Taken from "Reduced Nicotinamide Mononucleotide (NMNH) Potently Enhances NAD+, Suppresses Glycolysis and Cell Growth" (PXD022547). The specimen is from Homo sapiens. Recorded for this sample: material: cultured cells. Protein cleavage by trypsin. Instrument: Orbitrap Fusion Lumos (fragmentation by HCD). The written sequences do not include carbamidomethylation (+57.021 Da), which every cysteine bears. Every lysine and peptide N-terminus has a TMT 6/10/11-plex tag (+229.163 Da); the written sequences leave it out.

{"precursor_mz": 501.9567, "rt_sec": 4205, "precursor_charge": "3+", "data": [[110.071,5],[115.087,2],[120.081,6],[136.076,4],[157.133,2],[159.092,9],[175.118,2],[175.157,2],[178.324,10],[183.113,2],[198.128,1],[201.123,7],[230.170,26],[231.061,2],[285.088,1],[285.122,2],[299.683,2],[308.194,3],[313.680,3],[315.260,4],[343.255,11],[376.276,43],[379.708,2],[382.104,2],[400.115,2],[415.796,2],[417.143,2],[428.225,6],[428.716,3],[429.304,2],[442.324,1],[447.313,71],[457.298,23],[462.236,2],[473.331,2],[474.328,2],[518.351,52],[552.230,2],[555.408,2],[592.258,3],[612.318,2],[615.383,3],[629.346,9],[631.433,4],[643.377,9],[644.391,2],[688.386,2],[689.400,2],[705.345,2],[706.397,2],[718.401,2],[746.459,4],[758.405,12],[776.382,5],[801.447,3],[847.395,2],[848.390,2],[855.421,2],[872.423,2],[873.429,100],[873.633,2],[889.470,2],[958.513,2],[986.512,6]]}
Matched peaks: immonium W 159.092 | intact tag 230.170 | internal-DD 231.061 | a1 315.260 | b1 343.255 | y1 376.276 | internal-WDD 417.143 | a2 429.304 | y2 447.313 | b2 457.298 | y3 518.351 | a3 615.383 | y4 631.433 | b3 643.377 | y5 746.459 | b4 758.405 | b5-18 855.421 | b5 873.429 | b6 986.512
Candidate sequences:
  INWDDLAAK, 0.99
Monoisotopic mass: 1502.8499 Da
Cleavages seen: 8 of 8
Taxon: Homo sapiens
Measured neutral mass: 1502.848 Da